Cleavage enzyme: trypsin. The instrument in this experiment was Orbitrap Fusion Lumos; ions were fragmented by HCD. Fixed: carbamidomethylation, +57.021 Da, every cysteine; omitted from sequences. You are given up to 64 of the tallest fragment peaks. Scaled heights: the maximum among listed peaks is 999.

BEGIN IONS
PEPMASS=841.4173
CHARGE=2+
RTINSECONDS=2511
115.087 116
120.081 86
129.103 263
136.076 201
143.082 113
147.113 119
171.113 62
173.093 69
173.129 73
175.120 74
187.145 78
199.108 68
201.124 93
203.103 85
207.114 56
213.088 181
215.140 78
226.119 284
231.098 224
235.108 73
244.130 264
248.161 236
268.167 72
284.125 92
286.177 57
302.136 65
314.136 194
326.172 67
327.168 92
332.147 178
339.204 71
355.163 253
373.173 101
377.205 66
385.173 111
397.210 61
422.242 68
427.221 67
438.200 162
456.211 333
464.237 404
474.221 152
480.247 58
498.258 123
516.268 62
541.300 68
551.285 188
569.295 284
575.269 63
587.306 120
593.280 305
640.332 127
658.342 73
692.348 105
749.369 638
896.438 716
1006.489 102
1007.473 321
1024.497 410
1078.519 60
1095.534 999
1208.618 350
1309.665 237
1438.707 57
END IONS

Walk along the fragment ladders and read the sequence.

The precursor has m/z 841.4173 and charge 2+, which gives a neutral mass of 1680.820 Da.

Reading the y ions from the C-terminus, with water plus a proton (19.018) as the start:
y1 147.113: +128.095 = K
y2 248.161: +101.048 = T
y3 377.205: +129.044 = E
y4 464.237: +87.032 = S
y5 593.280: +129.043 = E
y6 692.348: +99.068 = V
y7 749.369: +57.021 = G
y8 896.438: +147.069 = F
y9 1024.497: +128.059 = Q
y10 1095.534: +71.037 = A
y11 1208.618: +113.084 = L/I
y12 1309.665: +101.047 = T
y13 1438.707: +129.042 = E
The last y ion falls 243.12 short of MH+, which corresponds to a gap that fits D + K, or G + W, or R + S (order open)

The b series goes from the N-terminus, and its starting value is a proton (1.007):
b2 143.082: +142.075 = perhaps A + A
b3 244.130: +101.048 = T
b4 373.173: +129.043 = E
b5 474.221: +101.048 = T
b6 587.306: +113.085 = L/I
b7 658.342: +71.036 = A

What the steps support is [gap 142.075]TETLAQFGVESETK; they leave the rest open. L is written for L/I.

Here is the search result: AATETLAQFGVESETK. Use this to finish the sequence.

The gap of 142.075 is AA, calculated 142.074.
Calculated mass 1680.821 Da; observed 1680.820 Da.

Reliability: 99%
Matched peaks:
115.09 → a2
120.08 → imm F
129.10 → y1-H2O
143.08 → b2
147.11 → y1
173.09 → AT internal
187.15 → TL-CO internal
203.10 → TE-CO internal
213.09 → TE-H2O internal
215.14 → TL internal
226.12 → b3-H2O
231.10 → TE internal
244.13 → b3
248.16 → y2
268.17 → TLA-H2O internal
284.13 → ATE-H2O internal
286.18 → TLA internal
302.14 → ATE internal
314.14 → TET-H2O internal
332.15 → TET internal
355.16 → b4-H2O
373.17 → b4
377.21 → y3
456.21 → b5-H2O
464.24 → y4
474.22 → b5
569.30 → b6-H2O
575.27 → y5-H2O
587.31 → b6
593.28 → y5
640.33 → b7-H2O
658.34 → b7
692.35 → y6
749.37 → y7
896.44 → y8
1006.49 → y9-H2O
1007.47 → y9-NH3
1024.50 → y9
1095.53 → y10
1208.62 → y11
1309.67 → y12
1438.71 → y13